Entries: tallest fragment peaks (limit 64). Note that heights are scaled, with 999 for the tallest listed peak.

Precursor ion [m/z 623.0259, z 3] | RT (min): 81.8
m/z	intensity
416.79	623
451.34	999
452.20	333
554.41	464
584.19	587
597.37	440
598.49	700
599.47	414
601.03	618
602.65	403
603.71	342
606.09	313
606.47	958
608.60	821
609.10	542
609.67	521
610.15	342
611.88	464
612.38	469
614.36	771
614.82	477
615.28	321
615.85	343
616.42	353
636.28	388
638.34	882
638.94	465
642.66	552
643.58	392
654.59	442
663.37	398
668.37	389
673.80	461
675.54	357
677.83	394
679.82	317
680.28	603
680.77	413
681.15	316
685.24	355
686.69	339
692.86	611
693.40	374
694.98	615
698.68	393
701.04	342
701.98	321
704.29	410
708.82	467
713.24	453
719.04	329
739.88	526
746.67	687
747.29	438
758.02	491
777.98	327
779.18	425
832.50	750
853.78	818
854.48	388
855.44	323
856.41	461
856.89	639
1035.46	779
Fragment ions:
y1	451.34
y2	598.49
y4	832.50
b10++ or y10++	708.82
y1 isotope	452.20
Possible peptides:
1. (+304.21)-FVGPGC(+57.02)LPHFK(+304.21) [probable]
Elemental formula: C76[13C]14H137N17[15N]4O19S
Mass error: +4.7 ppm
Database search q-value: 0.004
Neutral mass: 1866.056 Da

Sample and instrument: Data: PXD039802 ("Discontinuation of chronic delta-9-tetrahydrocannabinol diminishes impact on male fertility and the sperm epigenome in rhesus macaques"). Species sampled: Macaca mulatta. Adult male rhesus macaques consumed daily THC edibles with stepwise dose increases, then stopped THC; each animal served as its own control. Seminal fluid was sampled before THC, at moderate and heavy THC doses, and after discontinuation, and compared by TMT quantitative proteomics. Experimental condition: run type: fraction series; material: seminal fluid; mixed conditions: pre-THC, moderate THC, heavy THC and post-discontinuation samples plus pooled reference. Digested with trypsin. MS/MS acquired on Orbitrap Fusion. Fragment tolerance: 0.5 m/z.